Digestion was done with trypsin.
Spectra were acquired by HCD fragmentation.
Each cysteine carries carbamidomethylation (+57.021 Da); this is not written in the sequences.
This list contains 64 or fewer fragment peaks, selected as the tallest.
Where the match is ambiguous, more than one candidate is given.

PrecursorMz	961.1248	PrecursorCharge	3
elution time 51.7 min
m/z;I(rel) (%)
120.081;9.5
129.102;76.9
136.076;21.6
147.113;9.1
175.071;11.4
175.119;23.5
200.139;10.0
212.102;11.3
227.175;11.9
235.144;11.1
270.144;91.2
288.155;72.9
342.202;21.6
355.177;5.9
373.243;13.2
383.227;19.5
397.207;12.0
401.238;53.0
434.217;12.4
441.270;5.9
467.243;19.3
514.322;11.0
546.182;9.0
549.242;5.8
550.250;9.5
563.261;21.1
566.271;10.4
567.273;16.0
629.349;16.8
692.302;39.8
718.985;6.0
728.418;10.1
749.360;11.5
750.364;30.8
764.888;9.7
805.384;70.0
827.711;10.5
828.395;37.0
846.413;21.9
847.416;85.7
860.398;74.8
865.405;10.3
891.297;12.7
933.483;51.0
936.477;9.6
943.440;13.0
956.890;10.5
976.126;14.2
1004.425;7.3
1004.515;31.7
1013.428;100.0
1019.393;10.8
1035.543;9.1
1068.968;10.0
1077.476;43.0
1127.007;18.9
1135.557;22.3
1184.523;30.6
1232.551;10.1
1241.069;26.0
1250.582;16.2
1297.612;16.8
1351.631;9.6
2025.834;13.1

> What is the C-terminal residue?
Arginine, written R.

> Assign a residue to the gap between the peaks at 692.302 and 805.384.
Peak-to-peak difference 113.082; matches leucine or isoleucine (L/I), residue mass 113.084.

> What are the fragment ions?
175.071: b2
175.119: y1
227.175: internal-IL
270.144: b3-H2O
288.155: b3
342.202: internal-LLD
373.243: a4
383.227: b4-H2O
401.238: b4
434.217: y3
441.270: internal-LLDV
467.243: y7(2+)
514.322: b5
546.182: internal-WDDE
563.261: y4
629.349: b6
692.302: y5
728.418: b7
805.384: y6
865.405: y21(3+)
933.483: y7
1004.425: y16-H2O(2+)
1013.428: y16(2+)
1068.968: y17-NH3(2+)
1077.476: y17(2+)
1127.007: y18(2+)
1184.523: y19(2+)
1232.551: y20-NH3(2+)
1241.069: y20(2+)
1297.612: y21(2+)
2025.834: y16

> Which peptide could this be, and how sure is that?
SSILLDVKPWDDETDM(ox)SKLEECVR
Confidence in the match: confident